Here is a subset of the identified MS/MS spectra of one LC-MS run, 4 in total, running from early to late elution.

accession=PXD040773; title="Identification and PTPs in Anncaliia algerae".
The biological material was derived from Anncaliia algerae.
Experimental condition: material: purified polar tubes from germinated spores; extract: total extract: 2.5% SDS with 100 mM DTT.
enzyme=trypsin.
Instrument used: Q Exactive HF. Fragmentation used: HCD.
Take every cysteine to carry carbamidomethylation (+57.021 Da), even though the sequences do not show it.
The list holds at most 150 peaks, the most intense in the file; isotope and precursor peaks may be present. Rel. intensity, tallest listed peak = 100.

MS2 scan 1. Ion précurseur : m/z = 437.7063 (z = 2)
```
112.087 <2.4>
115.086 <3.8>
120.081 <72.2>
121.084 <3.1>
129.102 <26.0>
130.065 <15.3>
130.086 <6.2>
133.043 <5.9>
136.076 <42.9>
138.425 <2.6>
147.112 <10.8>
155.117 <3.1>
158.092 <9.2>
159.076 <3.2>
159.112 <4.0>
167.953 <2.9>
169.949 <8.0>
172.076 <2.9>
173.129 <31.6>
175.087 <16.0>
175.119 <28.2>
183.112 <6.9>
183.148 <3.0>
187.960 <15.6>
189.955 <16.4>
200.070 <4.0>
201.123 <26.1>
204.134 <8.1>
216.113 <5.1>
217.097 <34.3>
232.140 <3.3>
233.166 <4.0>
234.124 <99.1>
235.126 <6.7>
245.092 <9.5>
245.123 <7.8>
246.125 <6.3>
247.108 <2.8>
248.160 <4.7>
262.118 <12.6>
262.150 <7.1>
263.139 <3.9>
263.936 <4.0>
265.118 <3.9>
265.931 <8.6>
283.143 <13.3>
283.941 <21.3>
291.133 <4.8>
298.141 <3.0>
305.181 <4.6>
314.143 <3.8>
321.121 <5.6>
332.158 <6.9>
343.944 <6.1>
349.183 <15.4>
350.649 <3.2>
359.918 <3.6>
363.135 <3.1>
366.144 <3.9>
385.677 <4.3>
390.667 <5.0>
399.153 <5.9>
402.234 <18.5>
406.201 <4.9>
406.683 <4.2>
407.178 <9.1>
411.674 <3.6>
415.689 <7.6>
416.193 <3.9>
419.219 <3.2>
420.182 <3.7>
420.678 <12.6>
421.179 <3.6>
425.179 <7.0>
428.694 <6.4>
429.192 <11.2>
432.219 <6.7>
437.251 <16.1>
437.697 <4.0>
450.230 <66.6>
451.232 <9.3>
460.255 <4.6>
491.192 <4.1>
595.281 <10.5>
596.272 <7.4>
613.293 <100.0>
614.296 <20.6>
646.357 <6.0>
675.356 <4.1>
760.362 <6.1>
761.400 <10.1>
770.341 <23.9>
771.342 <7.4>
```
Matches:
- NFYTSSR - almost certain, 99%
Labelled peaks: 175.12 y1 | 262.15 y2 | 349.18 y3 | 450.23 y4 | 613.29 y5 | 760.36 y6 | 262.12 b2 | 425.18 b3 | 158.09 y1-NH3 | 245.12 y2-NH3 | 332.16 y3-NH3 | 432.22 y4-H2O | 595.28 y5-H2O | 596.27 y5-NH3 | 298.14 y5-H2O 2+ | 245.09 b2-NH3 | 234.12 a2 | 428.69 parent-H2O 2+ | 429.19 parent-NH3 2+ | 247.11 int YT-H2O | 265.12 int YT | 112.09 imm R-NH3 | 120.08 imm F | 136.08 imm Y | 121.08 imm F 13C | 235.13 a2 13C | 451.23 y4 13C | 614.30 y5 13C

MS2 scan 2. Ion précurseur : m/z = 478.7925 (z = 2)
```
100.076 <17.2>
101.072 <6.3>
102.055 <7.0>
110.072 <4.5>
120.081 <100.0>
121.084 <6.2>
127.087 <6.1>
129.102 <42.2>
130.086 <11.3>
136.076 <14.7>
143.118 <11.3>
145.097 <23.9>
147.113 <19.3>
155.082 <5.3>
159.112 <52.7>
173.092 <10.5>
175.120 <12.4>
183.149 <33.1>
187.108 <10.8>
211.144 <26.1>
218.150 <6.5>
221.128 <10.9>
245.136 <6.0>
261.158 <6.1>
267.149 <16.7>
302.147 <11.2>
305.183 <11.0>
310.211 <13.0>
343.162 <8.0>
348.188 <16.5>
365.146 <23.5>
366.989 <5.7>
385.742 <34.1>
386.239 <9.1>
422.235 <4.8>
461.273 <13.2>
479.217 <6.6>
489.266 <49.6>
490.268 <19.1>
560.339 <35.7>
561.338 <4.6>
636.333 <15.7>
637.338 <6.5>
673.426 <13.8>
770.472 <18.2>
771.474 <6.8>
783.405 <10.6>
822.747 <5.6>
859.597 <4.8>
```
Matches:
- SVPLVISNK - almost certain, 99%
Labelled peaks: 147.11 y1 | 261.16 y2 | 348.19 y3 | 461.27 y4 | 560.34 y5 | 673.43 y6 | 770.47 y7 | 385.74 y7 2+ | 187.11 b2 | 129.10 y1-H2O | 130.09 y1-NH3 | 159.11 a2 | 310.21 int VPL | 561.34 y5 13C | 771.47 y7 13C

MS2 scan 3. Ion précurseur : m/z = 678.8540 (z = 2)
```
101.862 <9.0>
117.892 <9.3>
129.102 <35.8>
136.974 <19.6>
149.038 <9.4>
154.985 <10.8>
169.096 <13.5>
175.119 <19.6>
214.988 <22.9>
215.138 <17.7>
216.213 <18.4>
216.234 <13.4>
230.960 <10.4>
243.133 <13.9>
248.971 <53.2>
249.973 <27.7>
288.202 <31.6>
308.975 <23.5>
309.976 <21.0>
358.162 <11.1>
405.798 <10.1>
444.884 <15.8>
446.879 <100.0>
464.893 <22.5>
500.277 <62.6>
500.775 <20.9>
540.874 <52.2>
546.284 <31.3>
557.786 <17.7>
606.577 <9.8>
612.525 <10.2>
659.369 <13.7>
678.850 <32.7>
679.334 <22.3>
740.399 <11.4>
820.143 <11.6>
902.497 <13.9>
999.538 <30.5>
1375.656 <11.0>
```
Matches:
- IEDPDKLEEIR - almost certain, 99%
Labelled peaks: 175.12 y1 | 288.20 y2 | 546.28 y4 | 659.37 y5 | 902.50 y7 | 999.54 y8 | 500.28 y8 2+ | 557.79 y9 2+ | 243.13 b2 | 358.16 b3 | 215.14 a2 | 678.85 parent 2+ | 500.78 y8 2+ 13C

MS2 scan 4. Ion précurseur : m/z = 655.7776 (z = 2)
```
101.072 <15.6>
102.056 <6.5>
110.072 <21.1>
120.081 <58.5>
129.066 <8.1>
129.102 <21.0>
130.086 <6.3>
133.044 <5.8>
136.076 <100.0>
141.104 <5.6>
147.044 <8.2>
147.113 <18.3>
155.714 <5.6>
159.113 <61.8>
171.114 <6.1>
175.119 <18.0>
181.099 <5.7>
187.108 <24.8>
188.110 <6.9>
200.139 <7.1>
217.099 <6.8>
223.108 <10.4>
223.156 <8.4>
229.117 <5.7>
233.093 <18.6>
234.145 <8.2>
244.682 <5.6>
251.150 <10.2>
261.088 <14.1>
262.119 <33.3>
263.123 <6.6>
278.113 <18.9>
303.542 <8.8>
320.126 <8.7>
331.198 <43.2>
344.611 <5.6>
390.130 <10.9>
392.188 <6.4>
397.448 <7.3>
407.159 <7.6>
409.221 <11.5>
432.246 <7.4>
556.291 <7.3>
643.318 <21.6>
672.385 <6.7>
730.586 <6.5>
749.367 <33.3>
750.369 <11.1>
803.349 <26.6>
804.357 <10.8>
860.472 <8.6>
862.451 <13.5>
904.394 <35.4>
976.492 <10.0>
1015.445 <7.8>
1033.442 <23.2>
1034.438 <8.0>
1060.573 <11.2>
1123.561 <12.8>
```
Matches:
- YNETCSFFSR - almost certain, 99%
Labelled peaks: 175.12 y1 | 409.22 y3 | 556.29 y4 | 643.32 y5 | 803.35 y6 | 904.39 y7 | 1033.44 y8 | 278.11 b2 | 407.16 b3 | 392.19 y3-NH3 | 1015.45 y8-H2O | 261.09 b2-NH3 | 390.13 b3-NH3 | 102.06 imm E | 120.08 imm F | 133.04 imm C(cam) | 136.08 imm Y | 804.36 y6 13C | 1034.44 y8 13C